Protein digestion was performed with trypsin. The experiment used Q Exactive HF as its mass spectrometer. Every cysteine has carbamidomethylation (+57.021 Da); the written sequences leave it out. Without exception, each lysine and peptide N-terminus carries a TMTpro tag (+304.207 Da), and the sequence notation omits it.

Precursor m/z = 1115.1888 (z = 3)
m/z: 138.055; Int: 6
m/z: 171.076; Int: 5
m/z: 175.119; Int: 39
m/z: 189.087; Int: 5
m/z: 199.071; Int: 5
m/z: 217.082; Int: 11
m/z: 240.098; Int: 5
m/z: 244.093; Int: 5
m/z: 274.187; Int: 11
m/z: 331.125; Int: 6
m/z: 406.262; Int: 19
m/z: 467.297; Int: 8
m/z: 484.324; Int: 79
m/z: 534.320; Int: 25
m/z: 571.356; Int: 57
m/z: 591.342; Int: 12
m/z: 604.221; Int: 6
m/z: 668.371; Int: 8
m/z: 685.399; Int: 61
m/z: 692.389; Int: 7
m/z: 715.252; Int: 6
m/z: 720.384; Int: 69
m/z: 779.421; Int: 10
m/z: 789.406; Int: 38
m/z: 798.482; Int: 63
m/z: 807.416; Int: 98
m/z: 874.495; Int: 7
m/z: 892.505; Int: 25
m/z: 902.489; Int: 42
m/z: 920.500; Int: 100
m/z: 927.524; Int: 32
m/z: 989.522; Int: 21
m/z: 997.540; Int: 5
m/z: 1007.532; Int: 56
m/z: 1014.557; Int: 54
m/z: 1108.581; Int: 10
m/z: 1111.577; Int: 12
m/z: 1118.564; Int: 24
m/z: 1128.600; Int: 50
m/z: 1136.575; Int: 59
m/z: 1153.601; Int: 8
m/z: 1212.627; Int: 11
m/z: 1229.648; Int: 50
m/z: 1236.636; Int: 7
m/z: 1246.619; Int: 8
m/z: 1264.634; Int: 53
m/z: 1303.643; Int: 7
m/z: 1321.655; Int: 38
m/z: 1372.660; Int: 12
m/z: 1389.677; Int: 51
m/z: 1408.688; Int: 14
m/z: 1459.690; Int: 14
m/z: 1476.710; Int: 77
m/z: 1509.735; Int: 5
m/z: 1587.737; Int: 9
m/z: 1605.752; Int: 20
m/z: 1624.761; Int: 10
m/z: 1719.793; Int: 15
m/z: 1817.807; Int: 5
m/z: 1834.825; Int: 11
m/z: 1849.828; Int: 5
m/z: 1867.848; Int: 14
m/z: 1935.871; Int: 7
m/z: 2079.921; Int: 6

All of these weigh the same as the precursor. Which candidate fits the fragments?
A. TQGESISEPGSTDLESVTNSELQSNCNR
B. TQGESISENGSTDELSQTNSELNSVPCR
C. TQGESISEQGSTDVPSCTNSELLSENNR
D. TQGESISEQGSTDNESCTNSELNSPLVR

Best fit: D

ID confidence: very strong, 99%
What each peak is:
920.500 → b6
807.416 → b5
484.324 → y4
1476.710 → y13
720.384 → b4
798.482 → y7
685.399 → y6
1136.575 → b8
571.356 → y5
1007.532 → b7
1014.557 → y9
1264.634 → b9
1389.677 → y12
1128.600 → y10
1229.648 → y11
902.489 → b6-H2O
175.119 → y1
1321.655 → b10
789.406 → b5-H2O
927.524 → y8
534.320 → b2
892.505 → a6
1118.564 → b8-H2O
989.522 → b7-H2O
1605.752 → y14
406.262 → b1
1719.793 → y15
1459.690 → y13-NH3
1408.688 → b11
1867.848 → b15
591.342 → b3
1372.660 → y12-NH3
1111.577 → y10-NH3
217.082 → internal-ES
1212.627 → y11-NH3
274.187 → y2
1834.825 → y16
1108.581 → a8
1624.761 → b13
779.421 → a5
1587.737 → y14-H2O
1246.619 → b9-H2O
668.371 → y6-NH3
467.297 → y4-NH3
1236.636 → a9
692.389 → a4
1935.871 → y17
1303.643 → b10-H2O
331.125 → internal-TDN
2079.921 → y19
1509.735 → b12
244.093 → internal-NE
1849.828 → b15-H2O
199.071 → internal-ES-H2O
997.540 → y9-NH3
1817.807 → y16-NH3
189.087 → internal-ST
171.076 → internal-ST-H2O